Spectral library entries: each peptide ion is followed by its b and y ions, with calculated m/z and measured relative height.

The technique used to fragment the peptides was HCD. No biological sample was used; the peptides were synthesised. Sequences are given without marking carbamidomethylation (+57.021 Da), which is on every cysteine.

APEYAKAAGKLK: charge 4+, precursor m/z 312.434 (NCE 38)
147.113	100	y1+
169.097	22	b2+
223.160	2	y4++
258.679	8	y5++
260.197	86	y2+
294.197	3	y6++
298.140	8	b3+
330.671	6	b6++
358.245	8	y7++
388.292	16	y3+
393.763	3	y8++
445.313	61	y4+
461.203	18	b4+
475.295	2	y9++
516.350	57	y5+
587.388	63	y6+
715.482	10	y7+
786.520	6	y8+

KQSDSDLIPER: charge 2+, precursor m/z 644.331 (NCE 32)
175.119	25	y1+
257.161	14	b2+
304.162	2	y2+
344.193	3	b3+
401.214	80	y3+
459.220	9	b4+
514.298	15	y4+
546.252	2	b5+
580.283	2	y10++
627.382	39	y5+
661.279	9	b6+
742.409	8	y6+
774.363	6	b7+
829.441	36	y7+
887.447	13	b8+
944.468	21	y8+
1031.500	100	y9+
1113.542	2	b10+
1159.559	41	y10+

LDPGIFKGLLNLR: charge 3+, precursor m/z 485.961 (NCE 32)
175.119	7	y1+
229.118	23	b2+
258.169	1	y4++
288.203	4	y2+
314.711	1	y5++
343.221	11	y6++
383.193	2	b4+
402.246	19	y3+
407.269	17	y7++
480.803	24	y8++
515.330	30	y4+
537.345	13	y9++
565.856	71	y10++
614.382	100	y11++
628.414	10	y5+
671.896	5	y12++
685.436	84	y6+
813.531	29	y7+
828.461	1	b8+
960.599	28	y8+
1073.683	2	y9+
1130.704	3	y10+

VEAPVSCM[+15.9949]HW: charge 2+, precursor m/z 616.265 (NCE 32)
205.097	5	y1+
229.118	100	b2+
300.155	15	b3+
342.156	16	y2+
368.631	1	y5++
397.208	2	b4+
418.165	1	y6++
466.691	69	y7++
489.191	6	y3+
502.210	15	y8++
649.222	8	y4+
736.254	59	y5+
835.323	24	y6+
932.375	55	y7+
1003.412	26	y8+
1132.455	3	y9+

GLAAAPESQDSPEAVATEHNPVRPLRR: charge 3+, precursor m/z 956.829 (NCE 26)
171.113	19	b2+
175.119	28	y1+
242.150	53	b3+
313.187	55	b4+
384.224	47	b5+
572.844	19	y9++
772.942	13	y13++
921.508	14	y16++
940.437	10	b10+
965.024	51	y17++
1086.567	8	y19++
1130.083	15	y20++
1194.604	11	y21++
1213.091	10	b24++
1243.131	100	y22++
1278.649	15	y23++

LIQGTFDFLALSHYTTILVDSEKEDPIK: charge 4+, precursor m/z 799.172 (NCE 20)
147.113	5	y1+
227.175	96	b2+
260.197	3	y2+
355.234	42	b3+
357.250	21	y3+
412.255	5	b4+
472.277	3	y4+
513.303	4	b5+
720.379	8	y19+++
729.414	3	y6+
758.074	3	y20+++
794.427	27	y14++
807.097	6	y21+++
845.439	10	y22+++
875.959	3	y15++
894.462	19	y23+++
904.965	3	b16++
922.467	5	b8+
928.144	15	y24+++
945.489	5	y8+
946.480	6	b25+++
947.152	91	y25+++
961.507	6	b17++
978.831	5	b26+++
989.838	100	y26+++
1027.532	6	y27+++
1044.547	3	y18++
1060.516	4	y9+
1080.065	6	y19++
1106.588	4	b10+

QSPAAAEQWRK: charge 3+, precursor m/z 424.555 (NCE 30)
147.113	12	y1+
216.098	12	b2+
245.150	3	y3++
303.214	10	y2+
309.180	4	y4++
373.701	8	y5++
384.188	2	b4+
409.219	36	y6++
444.738	56	y7++
455.225	1	b5+
480.257	86	y8++
489.293	37	y3+
528.783	100	y9++
563.275	4	b10++
572.299	8	y10++
617.352	44	y4+
746.394	36	y5+
817.432	33	y6+
888.469	36	y7+
959.506	23	y8+